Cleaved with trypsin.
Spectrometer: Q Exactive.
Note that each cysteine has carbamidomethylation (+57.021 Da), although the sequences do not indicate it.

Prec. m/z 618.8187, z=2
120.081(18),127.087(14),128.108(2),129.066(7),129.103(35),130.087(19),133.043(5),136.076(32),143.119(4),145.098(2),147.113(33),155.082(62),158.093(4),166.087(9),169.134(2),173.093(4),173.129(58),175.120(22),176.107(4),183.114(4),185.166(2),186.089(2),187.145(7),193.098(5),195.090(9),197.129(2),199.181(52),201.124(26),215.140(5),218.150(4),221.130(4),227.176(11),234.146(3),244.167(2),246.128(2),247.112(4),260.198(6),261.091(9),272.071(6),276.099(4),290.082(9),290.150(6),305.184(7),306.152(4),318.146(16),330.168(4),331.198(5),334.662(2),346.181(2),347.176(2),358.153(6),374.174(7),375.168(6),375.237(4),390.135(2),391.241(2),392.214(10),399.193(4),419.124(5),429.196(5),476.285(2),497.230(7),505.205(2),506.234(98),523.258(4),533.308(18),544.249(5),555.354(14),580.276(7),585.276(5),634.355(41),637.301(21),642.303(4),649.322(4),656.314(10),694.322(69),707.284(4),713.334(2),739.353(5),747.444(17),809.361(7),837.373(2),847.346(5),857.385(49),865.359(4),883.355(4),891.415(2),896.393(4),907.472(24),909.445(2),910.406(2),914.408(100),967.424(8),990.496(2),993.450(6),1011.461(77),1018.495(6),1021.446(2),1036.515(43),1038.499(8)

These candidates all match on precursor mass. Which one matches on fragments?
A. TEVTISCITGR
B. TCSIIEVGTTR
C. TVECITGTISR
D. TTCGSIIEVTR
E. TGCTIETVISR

C, sequence TVECITGTISR.

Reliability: very strong
Identified fragments: 133.043 is imm C(cam), 158.093 is y1-NH3, 173.129 is a2, 175.120 is y1, 183.114 is b2-H2O, 201.124 is b2, 330.168 is b3, 375.237 is y3, 476.285 is y4, 533.308 is y5, 585.276 is b5-H2O, 634.355 is y6, 747.444 is y7, 907.472 is y8, 1018.495 is y9-H2O, 1036.515 is y9